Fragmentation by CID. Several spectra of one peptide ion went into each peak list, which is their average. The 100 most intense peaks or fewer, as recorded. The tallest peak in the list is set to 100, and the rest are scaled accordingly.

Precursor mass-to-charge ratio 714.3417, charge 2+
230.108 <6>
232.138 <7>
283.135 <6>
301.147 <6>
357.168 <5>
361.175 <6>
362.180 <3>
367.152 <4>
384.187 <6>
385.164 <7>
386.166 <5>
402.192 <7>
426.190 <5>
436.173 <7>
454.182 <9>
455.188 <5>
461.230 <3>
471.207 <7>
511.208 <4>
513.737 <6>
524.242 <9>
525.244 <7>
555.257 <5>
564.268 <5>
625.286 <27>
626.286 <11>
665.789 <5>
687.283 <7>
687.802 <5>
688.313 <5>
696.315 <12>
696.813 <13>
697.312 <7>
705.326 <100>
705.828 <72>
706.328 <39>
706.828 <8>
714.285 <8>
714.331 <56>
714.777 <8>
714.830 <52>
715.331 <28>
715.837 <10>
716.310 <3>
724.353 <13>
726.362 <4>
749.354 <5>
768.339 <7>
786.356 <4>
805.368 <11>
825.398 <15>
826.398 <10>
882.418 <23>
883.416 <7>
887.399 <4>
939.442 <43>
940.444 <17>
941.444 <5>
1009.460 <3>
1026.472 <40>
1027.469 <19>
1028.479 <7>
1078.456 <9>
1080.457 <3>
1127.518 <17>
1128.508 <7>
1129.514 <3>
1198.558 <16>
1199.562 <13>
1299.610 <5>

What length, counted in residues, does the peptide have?
Number of residues: 14.

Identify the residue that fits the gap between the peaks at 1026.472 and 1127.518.
The gap amounts to 101.046; the matching residue is threonine (T) at residue mass 101.048.

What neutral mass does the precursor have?
By the relation M = (m/z − 1.00728) × 2, M is 1426.669 Da.

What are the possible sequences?
QTATSGGTVTYEGR
Confidence: confident

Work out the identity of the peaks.
232.138,y2
361.175,y3
524.242,y4
625.286,y5
724.353,y6
825.398,y7
882.418,y8
939.442,y9
1026.472,y10
513.737,y10²⁺
1127.518,y11
564.268,y11²⁺
1198.558,y12
1299.610,y13
230.108,b2
301.147,b3
402.192,b4
1009.460,y10-NH3
555.257,y11-H2O²⁺
283.135,b3-H2O
384.187,b4-H2O
385.164,b4-NH3
471.207,b5-H2O
687.283,b8-NH3
786.356,b9-NH3
887.399,b10-NH3
705.326,parent-H2O²⁺
714.331,parent²⁺
626.286,y5 M+1
705.828,parent-H2O²⁺ M+1
706.328,parent-H2O²⁺ M+2
706.828,parent-H2O²⁺ M+3
714.830,parent²⁺ M+1
715.331,parent²⁺ M+2
715.837,parent²⁺ M+3
826.398,y7 M+1
883.416,y8 M+1
940.444,y9 M+1
941.444,y9 M+2
1027.469,y10 M+1
1028.479,y10 M+2
1128.508,y11 M+1
1129.514,y11 M+2
1199.562,y12 M+1

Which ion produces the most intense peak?
Peak m/z 705.326 -> parent-H2O²⁺: the whole peptide after loss of water.

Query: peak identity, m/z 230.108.
mz=230.108; ion=b2; description=the first 2 residues (QT), charge 1+

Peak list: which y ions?
y2, y3, y4, y5, y6, y7, y8, y9, y10, y11, y12 and y13.